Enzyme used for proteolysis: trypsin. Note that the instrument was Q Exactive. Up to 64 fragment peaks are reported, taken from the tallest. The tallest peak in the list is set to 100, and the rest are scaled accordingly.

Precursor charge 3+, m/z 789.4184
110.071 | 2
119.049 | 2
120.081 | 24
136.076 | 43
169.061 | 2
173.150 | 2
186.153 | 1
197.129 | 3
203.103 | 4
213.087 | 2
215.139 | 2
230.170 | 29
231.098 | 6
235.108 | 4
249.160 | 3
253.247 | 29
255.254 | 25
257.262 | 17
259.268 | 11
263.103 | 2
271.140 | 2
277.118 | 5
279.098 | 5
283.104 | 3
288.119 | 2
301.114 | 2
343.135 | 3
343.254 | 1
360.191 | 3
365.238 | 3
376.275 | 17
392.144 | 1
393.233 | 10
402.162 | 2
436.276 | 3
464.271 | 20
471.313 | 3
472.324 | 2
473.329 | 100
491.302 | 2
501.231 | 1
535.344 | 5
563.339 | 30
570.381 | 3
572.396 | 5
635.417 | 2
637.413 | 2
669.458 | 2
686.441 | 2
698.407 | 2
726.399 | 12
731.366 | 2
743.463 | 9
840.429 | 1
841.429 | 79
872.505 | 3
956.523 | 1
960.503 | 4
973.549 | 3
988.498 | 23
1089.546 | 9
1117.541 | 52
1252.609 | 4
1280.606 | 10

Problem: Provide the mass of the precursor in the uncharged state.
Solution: Taking the proton mass 1.00728 off the m/z and then multiplying by 3 gives 2365.233 Da.

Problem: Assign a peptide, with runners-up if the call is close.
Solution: [TMT6plex]-YAVYDFEYLTEGNVPK[TMT6plex]
Est. probability: 99%

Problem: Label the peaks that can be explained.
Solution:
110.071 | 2 ?
119.049 | 2 ?
120.081 | 24 immonium F
136.076 | 43 immonium Y
169.061 | 2 ?
173.150 | 2 ?
186.153 | 1 ?
197.129 | 3 int VP
203.103 | 4 int TE-CO
213.087 | 2 int TE-H2O
215.139 | 2 int LT
230.170 | 29 tag ion
231.098 | 6 int TE
235.108 | 4 int DF-CO
249.160 | 3 ?
253.247 | 29 ?
255.254 | 25 ?
257.262 | 17 ?
259.268 | 11 ?
263.103 | 2 int DF
271.140 | 2 int GNV
277.118 | 5 int FE
279.098 | 5 int YD
283.104 | 3 int EGN-H2O
288.119 | 2 int TEG
301.114 | 2 int EGN
343.135 | 3 ?
343.254 | 1 ?
360.191 | 3 ?
365.238 | 3 a1
376.275 | 17 y1
392.144 | 1 int DFE
393.233 | 10 b1
402.162 | 2 int TEGN
436.276 | 3 a2
464.271 | 20 b2
471.313 | 3 ?
472.324 | 2 ?
473.329 | 100 y2
491.302 | 2 ?
501.231 | 1 ?
535.344 | 5 a3
563.339 | 30 b3
570.381 | 3 ?
572.396 | 5 y3
635.417 | 2 ?
637.413 | 2 ?
669.458 | 2 ?
686.441 | 2 y4
698.407 | 2 a4
726.399 | 12 b4
731.366 | 2 ?
743.463 | 9 y5
840.429 | 1 ?
841.429 | 79 b5
872.505 | 3 y6
956.523 | 1 y7-NH3
960.503 | 4 a6
973.549 | 3 y7
988.498 | 23 b6
1089.546 | 9 a7
1117.541 | 52 b7
1252.609 | 4 a8
1280.606 | 10 b8

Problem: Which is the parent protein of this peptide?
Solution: Actin-depolymerizing factor 2 (KIW84_014675, A0A9D5BNR1, Pisum sativum), residues 74 to 89.

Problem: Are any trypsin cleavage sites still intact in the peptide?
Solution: Missed cleavages: none.